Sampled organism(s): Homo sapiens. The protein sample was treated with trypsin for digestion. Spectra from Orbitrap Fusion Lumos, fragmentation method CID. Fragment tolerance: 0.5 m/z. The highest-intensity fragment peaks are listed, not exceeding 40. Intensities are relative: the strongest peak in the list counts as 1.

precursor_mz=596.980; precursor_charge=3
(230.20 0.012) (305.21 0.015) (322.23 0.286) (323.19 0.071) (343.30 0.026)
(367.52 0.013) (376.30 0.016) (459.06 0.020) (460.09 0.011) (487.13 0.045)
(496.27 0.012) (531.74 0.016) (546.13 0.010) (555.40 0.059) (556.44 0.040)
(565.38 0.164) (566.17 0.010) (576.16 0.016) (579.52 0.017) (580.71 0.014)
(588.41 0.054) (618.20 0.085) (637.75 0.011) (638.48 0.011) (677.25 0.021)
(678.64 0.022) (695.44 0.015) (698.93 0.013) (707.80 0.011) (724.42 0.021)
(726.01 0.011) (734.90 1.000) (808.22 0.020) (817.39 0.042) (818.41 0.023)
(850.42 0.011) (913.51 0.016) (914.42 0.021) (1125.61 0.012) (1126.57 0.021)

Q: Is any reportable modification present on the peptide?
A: Yes. The peptide carries the following: a TMT 6/10/11-plex tag on the N-terminus.

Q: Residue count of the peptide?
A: Residue count: 13.

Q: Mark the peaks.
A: 322.23 (y(2) +FR), 817.39 (y(7)), 618.20 (y(10)++ +NFR), 343.30 (b(1) +[TMT6plex]-L), 555.40 (b(3) +PD), 677.25 (b(10)++), 818.41 (y(7) isotope)

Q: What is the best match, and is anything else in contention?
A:
- [TMT6plex]-LPDNFRPPGEDFR | 99%

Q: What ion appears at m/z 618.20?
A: The peak at m/z 618.20 is y(10)++: the last 10 residues (NFRPPGEDFR), charge 2+.

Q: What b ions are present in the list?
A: b1, b3 and b10.